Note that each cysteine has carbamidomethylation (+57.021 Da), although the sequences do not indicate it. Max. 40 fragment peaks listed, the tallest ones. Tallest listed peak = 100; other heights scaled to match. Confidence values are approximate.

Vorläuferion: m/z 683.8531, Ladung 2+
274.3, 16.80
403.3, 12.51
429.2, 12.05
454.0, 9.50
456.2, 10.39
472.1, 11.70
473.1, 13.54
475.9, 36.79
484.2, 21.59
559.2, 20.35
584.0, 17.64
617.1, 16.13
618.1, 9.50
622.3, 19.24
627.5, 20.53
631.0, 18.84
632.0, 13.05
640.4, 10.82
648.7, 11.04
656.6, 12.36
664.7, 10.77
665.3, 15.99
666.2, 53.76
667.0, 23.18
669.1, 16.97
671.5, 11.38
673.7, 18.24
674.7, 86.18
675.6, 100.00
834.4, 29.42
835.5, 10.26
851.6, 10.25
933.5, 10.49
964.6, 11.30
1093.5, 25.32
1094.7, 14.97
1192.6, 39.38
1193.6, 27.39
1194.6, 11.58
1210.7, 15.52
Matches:
- RISSEVYEEVR - 95%
Monoisotopic mass: 1365.6888 Da | Intensity explained: 27% | Bond coverage: 5 of 10 | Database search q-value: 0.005
Peak annotations:
y(2): 274.3
y(3): 403.3
prec-H2O²⁺: 674.7
b(7): 835.5
b(8): 964.6
b(9): 1093.5
b(9)+i: 1094.7
b(10): 1192.6
y(10): 1210.7

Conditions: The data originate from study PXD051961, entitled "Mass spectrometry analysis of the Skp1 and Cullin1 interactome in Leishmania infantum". Species of origin: Leishmania infantum. The enzyme used for digestion was trypsin. Instrument = LTQ Orbitrap Velos; fragmentation = CID. Fragments were measured at unit resolution, so match them within 0.5 m/z.